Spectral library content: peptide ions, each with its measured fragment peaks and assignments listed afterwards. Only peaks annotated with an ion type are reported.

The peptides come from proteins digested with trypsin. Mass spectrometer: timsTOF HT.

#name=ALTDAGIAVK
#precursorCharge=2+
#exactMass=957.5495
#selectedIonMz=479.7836
peak_mz, Relative, assignment
217.0836, 3, TD internal
317.2186, 8, y3
378.7183, 3, y8-18^2
435.2582, 3, y9-18^2
470.7765, 11, precursor-18^2
487.3281, 9, y5
511.2503, 6, b6-18
529.2598, 6, b6
558.3614, 26, y6
624.3342, 3, b7-18
673.3860, 35, y7
756.4208, 5, y8-18
774.4354, 100, y8
Conf.: confident, 99%